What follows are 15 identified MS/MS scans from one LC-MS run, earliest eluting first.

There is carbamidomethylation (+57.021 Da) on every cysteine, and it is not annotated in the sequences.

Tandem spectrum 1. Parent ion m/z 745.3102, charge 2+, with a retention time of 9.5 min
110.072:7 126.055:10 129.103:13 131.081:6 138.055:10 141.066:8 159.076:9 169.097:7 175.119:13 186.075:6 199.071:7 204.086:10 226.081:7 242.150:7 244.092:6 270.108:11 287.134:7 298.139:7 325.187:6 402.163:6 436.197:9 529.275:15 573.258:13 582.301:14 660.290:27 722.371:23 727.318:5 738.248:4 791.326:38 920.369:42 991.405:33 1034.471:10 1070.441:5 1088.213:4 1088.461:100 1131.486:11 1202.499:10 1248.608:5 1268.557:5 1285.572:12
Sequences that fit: {"ASENPAEMSHTCR": "almost certain"}
Chemical formula: C57H92N20O23S2 | Error: -1.8 ppm | Cleavages seen: 10 of 12 | Taxon: Apis mellifera
Interpreted peaks:
y1+	175.119
y3+	436.197
y4+	573.258
y5+	660.290
y6+	791.326
y7+	920.369
y8+	991.405
y9+	1088.461
y10+	1202.499
b2+	159.076
b4+	402.163
y9-H2O+	1070.441
b2-H2O+	141.066
b3-H2O+	270.108
a2+	131.081
int PA	169.097
int EN-H2O	226.081
int EN	244.092
int PAE	298.139
H immonium	110.072

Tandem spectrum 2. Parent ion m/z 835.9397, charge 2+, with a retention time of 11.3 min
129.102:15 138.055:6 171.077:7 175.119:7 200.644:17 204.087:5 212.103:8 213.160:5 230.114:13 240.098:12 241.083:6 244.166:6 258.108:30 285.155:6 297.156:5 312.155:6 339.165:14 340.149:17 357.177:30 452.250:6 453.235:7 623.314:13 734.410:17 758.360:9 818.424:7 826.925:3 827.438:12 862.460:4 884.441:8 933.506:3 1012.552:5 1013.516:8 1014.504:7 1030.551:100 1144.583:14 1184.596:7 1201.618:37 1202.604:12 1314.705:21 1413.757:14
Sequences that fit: {"QEVLGNPAQTEQTKK": "almost certain"}
Chemical formula: C70H119N21O26 | Error: +0.8 ppm | Cleavages seen: 8 of 14 | Taxon: Apis mellifera
Interpreted peaks:
y6+	734.410
y7+	862.460
y8+	933.506
y9+	1030.551
y10+	1144.583
y11+	1201.618
y12+	1314.705
y13+	1413.757
b2+	258.108
b3+	357.177
y1-H2O+	129.102
y9-H2O+	1012.552
y9-NH3+	1013.516
y11-NH3+	1184.596
b2-H2O+	240.098
b2-NH3+	241.083
b3-H2O+	339.165
b3-NH3+	340.149
b4-H2O+	452.250
b4-NH3+	453.235
b6-H2O+	623.314
a2+	230.114
prec-H2O++	826.925
prec-NH3++	827.438
int NP	212.103
int VL	213.160
int LGN	285.155
int PAQ	297.156

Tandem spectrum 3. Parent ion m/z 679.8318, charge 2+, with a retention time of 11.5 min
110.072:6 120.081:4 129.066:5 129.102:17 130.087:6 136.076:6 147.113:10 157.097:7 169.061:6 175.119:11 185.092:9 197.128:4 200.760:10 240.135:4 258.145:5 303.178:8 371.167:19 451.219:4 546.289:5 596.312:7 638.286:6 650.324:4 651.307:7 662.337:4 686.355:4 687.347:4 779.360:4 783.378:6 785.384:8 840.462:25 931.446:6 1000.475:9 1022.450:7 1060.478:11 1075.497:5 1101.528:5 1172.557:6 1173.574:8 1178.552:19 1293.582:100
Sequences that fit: {"GQIEEQQGNLDK": "highly likely"}
Chemical formula: C55H91N17O23 | Error: +1.2 ppm | Cleavages seen: 4 of 11 | Taxon: Apis mellifera
Interpreted peaks:
y1+	147.113
y5+	546.289
y8+	931.446
y10+	1173.574
y1-H2O+	129.102
y1-NH3+	130.087
y7-NH3+	785.384
b2-NH3+	169.061

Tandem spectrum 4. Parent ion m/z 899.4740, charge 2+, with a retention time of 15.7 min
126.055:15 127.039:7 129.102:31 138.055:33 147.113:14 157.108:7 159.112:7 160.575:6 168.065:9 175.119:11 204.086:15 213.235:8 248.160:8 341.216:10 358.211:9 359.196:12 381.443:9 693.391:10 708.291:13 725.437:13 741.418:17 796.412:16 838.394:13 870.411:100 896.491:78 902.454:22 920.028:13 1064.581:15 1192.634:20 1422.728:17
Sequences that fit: {"VRQEVLGNPAQTEQTK": "highly likely"}
Chemical formula: C75H128N24O27 | Error: -2.6 ppm | Cleavages seen: 6 of 15 | Taxon: Apis mellifera
Interpreted peaks:
y1+	147.113
y2+	248.160
y8+	902.454
b8+	896.491
b10+	1064.581
b11+	1192.634
b13+	1422.728
y1-H2O+	129.102
y3-H2O+	358.211

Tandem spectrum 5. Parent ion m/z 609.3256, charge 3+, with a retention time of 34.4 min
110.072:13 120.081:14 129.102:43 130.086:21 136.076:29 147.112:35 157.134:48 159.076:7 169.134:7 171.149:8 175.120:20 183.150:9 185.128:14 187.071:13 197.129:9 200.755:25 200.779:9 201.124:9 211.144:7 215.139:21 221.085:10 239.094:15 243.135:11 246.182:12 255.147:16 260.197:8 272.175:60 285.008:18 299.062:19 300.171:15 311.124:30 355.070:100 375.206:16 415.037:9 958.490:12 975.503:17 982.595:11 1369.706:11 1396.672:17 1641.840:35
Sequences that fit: {"ALGEETQDGERLPLAVK": "highly likely"}
Chemical formula: C78H132N22O28 | Error: -1.7 ppm | Cleavages seen: 5 of 16 | Taxon: Apis mellifera
Interpreted peaks:
y1+	147.112
y2+	246.182
y9+	982.595
y15+	1641.840
b2+	185.128
b13+	1396.672
y1-H2O+	129.102
y1-NH3+	130.086
a2+	157.134

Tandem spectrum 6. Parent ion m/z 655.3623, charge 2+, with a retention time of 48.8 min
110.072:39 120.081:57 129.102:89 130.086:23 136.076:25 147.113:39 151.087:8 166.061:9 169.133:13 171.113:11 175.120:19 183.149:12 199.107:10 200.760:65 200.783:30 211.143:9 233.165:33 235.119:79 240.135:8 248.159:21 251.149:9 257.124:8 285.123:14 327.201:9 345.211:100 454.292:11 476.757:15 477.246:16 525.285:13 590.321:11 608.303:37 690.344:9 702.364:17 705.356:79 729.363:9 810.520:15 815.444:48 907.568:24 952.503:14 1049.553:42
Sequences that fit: {"FLPHIELDPTK": "almost certain"}
Chemical formula: C62H96N14O17 | Error: +1.7 ppm | Cleavages seen: 7 of 10 | Taxon: Apis mellifera
Interpreted peaks:
y1+	147.113
y2+	248.159
y3+	345.211
y6+	702.364
y7+	815.444
y8+	952.503
y8++	476.757
y9+	1049.553
y9++	525.285
y1-H2O+	129.102
y1-NH3+	130.086
y3-H2O+	327.201
a2+	233.165
int PT-CO	171.113
int LP-CO	183.149
int PT	199.107
int LP	211.143
int PH	235.119
int HI	251.149
int PHIE	477.246
int PHIELD	705.356
H immonium	110.072
F immonium	120.081

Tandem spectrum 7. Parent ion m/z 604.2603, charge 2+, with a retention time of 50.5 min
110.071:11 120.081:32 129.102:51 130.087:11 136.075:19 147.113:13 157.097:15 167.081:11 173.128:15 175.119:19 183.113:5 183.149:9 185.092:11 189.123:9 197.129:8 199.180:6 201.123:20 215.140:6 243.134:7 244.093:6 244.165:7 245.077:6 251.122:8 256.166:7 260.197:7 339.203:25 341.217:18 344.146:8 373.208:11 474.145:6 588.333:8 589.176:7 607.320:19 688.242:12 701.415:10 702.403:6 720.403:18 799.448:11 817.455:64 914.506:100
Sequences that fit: {"VDDENDFPSLG": "highly likely"}
Chemical formula: C51H74N12O22 | Error: +1.6 ppm | Cleavages seen: 3 of 10 | Taxon: Apis mellifera
Interpreted peaks:
y2+	189.123
y4+	373.208
b6+	688.242
F immonium	120.081

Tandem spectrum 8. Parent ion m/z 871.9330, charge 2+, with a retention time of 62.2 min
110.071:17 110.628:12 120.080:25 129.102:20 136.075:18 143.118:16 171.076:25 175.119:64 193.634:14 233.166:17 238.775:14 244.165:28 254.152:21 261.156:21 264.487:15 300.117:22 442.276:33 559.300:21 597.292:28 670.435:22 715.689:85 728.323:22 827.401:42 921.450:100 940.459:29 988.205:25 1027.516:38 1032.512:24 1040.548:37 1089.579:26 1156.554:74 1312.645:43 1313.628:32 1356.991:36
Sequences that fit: {"STELGVESIVMGMPHR": "highly likely"}
Chemical formula: C73H123N21O24S2 | Error: +1.3 ppm | Cleavages seen: 7 of 15 | Taxon: Apis mellifera
Interpreted peaks:
y1+	175.119
y5+	597.292
y6+	728.323
y7+	827.401
y9+	1027.516
y10+	1156.554
y12+	1312.645
b2-H2O+	171.076
b3-H2O+	300.117
H immonium	110.071

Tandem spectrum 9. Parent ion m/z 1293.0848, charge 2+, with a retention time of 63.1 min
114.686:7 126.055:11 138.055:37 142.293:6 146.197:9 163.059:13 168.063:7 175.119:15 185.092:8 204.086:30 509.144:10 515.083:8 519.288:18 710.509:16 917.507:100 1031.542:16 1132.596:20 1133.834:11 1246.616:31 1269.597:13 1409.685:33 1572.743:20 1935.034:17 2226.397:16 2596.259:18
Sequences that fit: {"SPTFTSNDYYYNTNPTSLSSGLR": "highly likely"}
Chemical formula: C113H165N29O41 | Error: -6.5 ppm | Cleavages seen: 9 of 22 | Taxon: Apis mellifera
Interpreted peaks:
y1+	175.119
y5+	519.288
y9+	917.507
y10+	1031.542
y11+	1132.596
y12+	1246.616
y13+	1409.685
y14+	1572.743
b2+	185.092

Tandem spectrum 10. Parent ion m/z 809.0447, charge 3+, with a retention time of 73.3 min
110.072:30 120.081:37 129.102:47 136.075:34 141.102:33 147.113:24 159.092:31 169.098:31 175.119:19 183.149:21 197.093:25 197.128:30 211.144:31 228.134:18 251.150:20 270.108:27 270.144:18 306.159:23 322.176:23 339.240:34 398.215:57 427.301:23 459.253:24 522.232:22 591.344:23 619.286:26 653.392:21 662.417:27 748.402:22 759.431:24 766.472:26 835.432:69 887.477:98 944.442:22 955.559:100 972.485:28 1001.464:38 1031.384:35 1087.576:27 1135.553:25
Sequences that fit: {"APTAQVQQMGYDYHSLISEMR": "highly likely"}
Chemical formula: C104H161N29O34S2 | Error: -3.3 ppm | Cleavages seen: 9 of 20 | Taxon: Apis mellifera
Interpreted peaks:
y1+	175.119
y2+	306.159
y4+	522.232
y6+	748.402
y7+	835.432
y8+	972.485
y9+	1135.553
b2+	169.098
b3+	270.144
a2+	141.102
H immonium	110.072
Y immonium	136.075
Probably co-isolated: DMHGDSPYQIMFGPDICGPGTK (3+), giving y1+ 147.113, y5+ 459.253, y6+ 619.286, y9+ 944.442, y10+ 1001.464, b9+ 1031.384

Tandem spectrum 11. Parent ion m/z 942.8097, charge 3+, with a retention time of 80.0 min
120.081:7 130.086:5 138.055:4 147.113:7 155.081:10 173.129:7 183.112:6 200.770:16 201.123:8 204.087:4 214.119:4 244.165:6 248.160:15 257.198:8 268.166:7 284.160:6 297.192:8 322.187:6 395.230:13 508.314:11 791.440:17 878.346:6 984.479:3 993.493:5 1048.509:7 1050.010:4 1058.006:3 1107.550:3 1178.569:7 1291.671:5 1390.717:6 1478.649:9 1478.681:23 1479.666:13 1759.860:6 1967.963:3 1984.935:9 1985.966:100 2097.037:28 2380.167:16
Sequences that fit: {"VTTSGPGLQPEGVMANRPTYFDIFTK": "highly likely"}
Chemical formula: C127H196N32O39S | Error: +0.5 ppm | Cleavages seen: 6 of 25 | Taxon: Apis mellifera
Interpreted peaks:
y1+	147.113
y2+	248.160
y3+	395.230
y4+	508.314
y17+	1985.966
y17++	993.493
b2+	201.123
y1-NH3+	130.086
y17-H2O+	1967.963
y17-H2O++	984.479
y18-H2O++	1048.509
b2-H2O+	183.112
b3-H2O+	284.160
a2+	173.129
int GP	155.081
int PGL	268.166
F immonium	120.081

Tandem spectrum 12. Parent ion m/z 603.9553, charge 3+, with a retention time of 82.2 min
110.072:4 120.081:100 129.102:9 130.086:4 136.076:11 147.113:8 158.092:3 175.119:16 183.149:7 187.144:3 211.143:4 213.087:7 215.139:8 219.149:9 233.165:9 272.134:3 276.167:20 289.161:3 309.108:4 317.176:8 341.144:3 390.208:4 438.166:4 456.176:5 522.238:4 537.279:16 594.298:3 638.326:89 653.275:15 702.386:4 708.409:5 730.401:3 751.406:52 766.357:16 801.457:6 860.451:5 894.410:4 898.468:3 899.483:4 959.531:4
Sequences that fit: {"NGTTNSDLIQLMMDTR": "highly likely"}
Chemical formula: C72H124N22O28S2 | Error: +2.4 ppm | Cleavages seen: 6 of 15 | Taxon: Apis mellifera
Interpreted peaks:
y1+	175.119
y2+	276.167
y4+	522.238
y5+	653.275
y6+	766.357
y7+	894.410
y1-NH3+	158.092

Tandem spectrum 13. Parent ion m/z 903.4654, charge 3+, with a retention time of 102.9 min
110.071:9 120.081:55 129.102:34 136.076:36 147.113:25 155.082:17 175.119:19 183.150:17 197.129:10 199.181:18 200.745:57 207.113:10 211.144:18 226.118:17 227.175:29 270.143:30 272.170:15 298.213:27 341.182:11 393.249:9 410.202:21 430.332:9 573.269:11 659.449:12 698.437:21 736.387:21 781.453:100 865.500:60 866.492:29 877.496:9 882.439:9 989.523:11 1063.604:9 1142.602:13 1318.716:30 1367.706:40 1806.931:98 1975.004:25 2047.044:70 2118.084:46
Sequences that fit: {"ILAFPSNEFGGQEPGTSVEILEFVK": "highly likely"}
Chemical formula: C125H190N28O39 | Error: -0.0 ppm | Cleavages seen: 7 of 24 | Taxon: Apis mellifera
Interpreted peaks:
y1+	147.113
y3+	393.249
y3++	197.129
y7+	877.496
y9+	1063.604
y12+	1318.716
b2+	227.175
b3+	298.213
y1-H2O+	129.102
a2+	199.181
F immonium	120.081

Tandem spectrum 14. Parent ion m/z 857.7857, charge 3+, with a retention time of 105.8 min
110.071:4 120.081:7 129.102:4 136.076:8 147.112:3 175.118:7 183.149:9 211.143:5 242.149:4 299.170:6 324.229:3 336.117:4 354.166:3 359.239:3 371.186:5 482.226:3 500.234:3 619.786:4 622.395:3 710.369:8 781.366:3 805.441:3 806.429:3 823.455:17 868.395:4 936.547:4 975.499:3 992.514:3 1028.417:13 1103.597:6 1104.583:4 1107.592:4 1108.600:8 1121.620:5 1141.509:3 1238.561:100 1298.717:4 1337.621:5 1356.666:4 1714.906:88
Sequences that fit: {"QELEPILIQGLVPLCSWQYER": "highly likely"}
Chemical formula: C117H183N29O34S | Error: +5.8 ppm | Cleavages seen: 13 of 20 | Taxon: Apis mellifera
Interpreted peaks:
y1+	175.118
y5+	781.366
y6+	868.395
y7+	1028.417
y8+	1141.509
y9+	1238.561
y9++	619.786
y10+	1337.621
b3+	371.186
b4+	500.234
b6+	710.369
b7+	823.455
b8+	936.547
b10+	1121.620
b3-NH3+	354.166
b4-H2O+	482.226
b7-H2O+	805.441
b7-NH3+	806.429
b10-H2O+	1103.597
b10-NH3+	1104.583
int PI-CO	183.149
int PI	211.143
int IQ	242.149
int IQG	299.170
int PIL	324.229
int PILIQG	622.395
Y immonium	136.076

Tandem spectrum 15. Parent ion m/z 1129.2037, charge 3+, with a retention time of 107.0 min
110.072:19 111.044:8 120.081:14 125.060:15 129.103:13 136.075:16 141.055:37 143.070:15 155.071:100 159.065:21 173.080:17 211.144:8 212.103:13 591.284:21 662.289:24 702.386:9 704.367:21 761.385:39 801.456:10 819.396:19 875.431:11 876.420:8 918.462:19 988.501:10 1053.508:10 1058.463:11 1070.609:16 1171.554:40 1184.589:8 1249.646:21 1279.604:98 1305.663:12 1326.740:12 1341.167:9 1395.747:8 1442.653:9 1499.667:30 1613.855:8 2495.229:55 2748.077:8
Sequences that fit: {"VQPSHSVCYIPYGGVEIGYPEYEIMVQRD": "highly likely"}
Chemical formula: C152H225N37O47S2 | Error: +2.9 ppm | Cleavages seen: 7 of 28 | Taxon: Apis mellifera
Interpreted peaks:
y6+	761.385
y8+	1053.508
y10+	1279.604
y11+	1442.653
y12+	1499.667
b9+	1058.463
b10+	1171.554
H immonium	110.072
Y immonium	136.075

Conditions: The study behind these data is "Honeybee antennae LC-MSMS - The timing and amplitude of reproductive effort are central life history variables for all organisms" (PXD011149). Source species: Apis mellifera. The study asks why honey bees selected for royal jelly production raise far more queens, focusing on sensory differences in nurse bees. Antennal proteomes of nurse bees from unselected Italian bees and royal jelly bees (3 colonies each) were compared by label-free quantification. Enzyme: trypsin. Note that the instrument was Q Exactive.